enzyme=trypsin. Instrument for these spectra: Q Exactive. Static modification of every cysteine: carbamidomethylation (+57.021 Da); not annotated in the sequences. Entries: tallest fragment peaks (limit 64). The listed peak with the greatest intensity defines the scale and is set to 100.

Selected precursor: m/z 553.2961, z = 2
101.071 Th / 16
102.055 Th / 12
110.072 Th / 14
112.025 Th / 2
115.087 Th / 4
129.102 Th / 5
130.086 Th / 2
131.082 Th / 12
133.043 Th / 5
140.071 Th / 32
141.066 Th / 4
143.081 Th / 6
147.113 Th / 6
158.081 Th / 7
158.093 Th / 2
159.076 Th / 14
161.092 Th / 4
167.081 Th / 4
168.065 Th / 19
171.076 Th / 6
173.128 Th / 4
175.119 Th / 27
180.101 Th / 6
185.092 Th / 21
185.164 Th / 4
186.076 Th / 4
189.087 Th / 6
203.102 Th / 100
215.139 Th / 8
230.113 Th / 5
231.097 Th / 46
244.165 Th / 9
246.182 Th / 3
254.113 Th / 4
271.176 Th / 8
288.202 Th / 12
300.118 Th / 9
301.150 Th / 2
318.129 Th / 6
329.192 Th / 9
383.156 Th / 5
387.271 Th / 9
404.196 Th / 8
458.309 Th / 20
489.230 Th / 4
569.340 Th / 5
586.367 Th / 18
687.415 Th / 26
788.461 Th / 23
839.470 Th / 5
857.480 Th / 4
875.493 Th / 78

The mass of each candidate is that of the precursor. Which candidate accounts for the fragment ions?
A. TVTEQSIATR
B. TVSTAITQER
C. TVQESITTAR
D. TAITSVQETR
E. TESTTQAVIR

E

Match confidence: 99%
Fragment annotation:
- 175.119: y1
- 288.202: y2
- 387.271: y3
- 458.309: y4
- 586.367: y5
- 687.415: y6
- 788.461: y7
- 875.493: y8
- 231.097: b2
- 318.129: b3
- 158.093: y1-NH3
- 271.176: y2-NH3
- 569.340: y5-NH3
- 857.480: y8-H2O
- 300.118: b3-H2O
- 203.102: a2
- 161.092: ST-CO internal
- 171.076: ST-H2O internal
- 189.087: ST internal
- 230.113: TQ internal
- 301.150: TQA internal
- 101.071: imm Q
- 102.055: imm E